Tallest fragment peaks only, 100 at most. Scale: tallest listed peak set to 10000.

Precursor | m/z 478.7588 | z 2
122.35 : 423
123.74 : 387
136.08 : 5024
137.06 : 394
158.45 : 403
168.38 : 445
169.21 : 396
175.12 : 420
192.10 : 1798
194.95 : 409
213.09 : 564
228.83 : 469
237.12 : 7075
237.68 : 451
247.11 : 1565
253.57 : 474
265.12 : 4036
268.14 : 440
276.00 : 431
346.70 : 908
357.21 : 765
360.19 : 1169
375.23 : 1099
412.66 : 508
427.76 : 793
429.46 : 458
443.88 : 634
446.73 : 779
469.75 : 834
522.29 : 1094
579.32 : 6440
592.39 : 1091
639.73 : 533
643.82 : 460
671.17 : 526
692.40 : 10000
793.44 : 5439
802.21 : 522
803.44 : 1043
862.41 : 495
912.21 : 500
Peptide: YTLGFKK(succ) (75%); else YTLGFK(succ)K (25%)
Localization is not certain.
Protein: Inorganic pyrophosphatase, mitochondrial (PPA2, P28239)
Precursor neutral mass: 955.503 Da
Fragment matches under the best match: imm(Y) = 136.08, a2 = 237.12, b2-H2O = 247.11, b2 = 265.12, y5²⁺ = 346.70, b3-H2O = 360.19, y2 = 375.23, precursor-H2O²⁺ = 469.75, y3 = 522.29, y4 = 579.32, y5 = 692.40, y6 = 793.44

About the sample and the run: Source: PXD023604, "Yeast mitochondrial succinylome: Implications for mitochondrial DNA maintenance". The sample derives from Saccharomyces cerevisiae. The study maps lysine succinylation of proteins in purified mitochondria of Saccharomyces cerevisiae. Mitoplasts from wild type and an LSC1 deletion strain (succinyl-CoA ligase subunit) were analysed in biological triplicates, with anti-succinyllysine enrichment and a protein background aliquot. The sample: material: mitochondria (mitoplasts); genotype: wild type; extract: anti-succinyllysine enrichment. Digested with trypsin. Mass spectrometer: LTQ Orbitrap Elite. Fragmentation method: HCD.